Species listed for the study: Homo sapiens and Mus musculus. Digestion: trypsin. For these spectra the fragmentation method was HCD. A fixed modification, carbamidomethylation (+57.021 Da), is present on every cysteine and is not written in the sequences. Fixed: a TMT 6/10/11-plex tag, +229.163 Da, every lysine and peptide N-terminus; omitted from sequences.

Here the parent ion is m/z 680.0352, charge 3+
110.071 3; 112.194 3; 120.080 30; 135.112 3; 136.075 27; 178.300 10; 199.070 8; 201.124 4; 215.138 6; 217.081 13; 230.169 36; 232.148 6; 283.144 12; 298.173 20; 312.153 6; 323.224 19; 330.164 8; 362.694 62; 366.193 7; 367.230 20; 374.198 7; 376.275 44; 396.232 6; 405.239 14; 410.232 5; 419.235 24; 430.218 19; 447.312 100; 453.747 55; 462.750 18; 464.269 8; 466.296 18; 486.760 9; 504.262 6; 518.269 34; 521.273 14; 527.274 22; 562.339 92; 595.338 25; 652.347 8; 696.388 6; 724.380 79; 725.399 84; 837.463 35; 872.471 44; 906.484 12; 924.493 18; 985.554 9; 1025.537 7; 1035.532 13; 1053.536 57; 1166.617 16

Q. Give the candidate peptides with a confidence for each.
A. HVEEISELFYDAK, confident, 99%

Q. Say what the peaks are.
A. 376.275 is y1 | 447.312 is y2 | 562.339 is y3 | 725.399 is y4 | 872.471 is y5 | 985.554 is y6 | 367.230 is b1 | 466.296 is b2 | 595.338 is b3 | 298.173 is b3^2 | 724.380 is b4 | 362.694 is b4^2 | 837.463 is b5 | 419.235 is b5^2 | 924.493 is b6 | 462.750 is b6^2 | 1053.536 is b7 | 527.274 is b7^2 | 1166.617 is b8 | 410.232 is b5-H2O^2 | 906.484 is b6-H2O | 453.747 is b6-H2O^2 | 1035.532 is b7-H2O | 518.269 is b7-H2O^2 | 696.388 is a4 | 1025.537 is a7 | 199.070 is internal SE-H2O | 201.124 is internal IS | 217.081 is internal SE | 312.153 is internal EIS-H2O | 330.164 is internal EIS | 110.071 is immonium H | 120.080 is immonium F | 136.075 is immonium Y | 230.169 is tag ion

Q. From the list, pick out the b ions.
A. b1, b2, b3, b4, b5, b6, b7 and b8.

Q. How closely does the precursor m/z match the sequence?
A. That is an error of +0.6 ppm, since the calculated m/z is 680.0348.

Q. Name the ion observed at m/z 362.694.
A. The signal at m/z 362.694 is annotated b4^2: the first 4 residues (HVEE), charge 2+.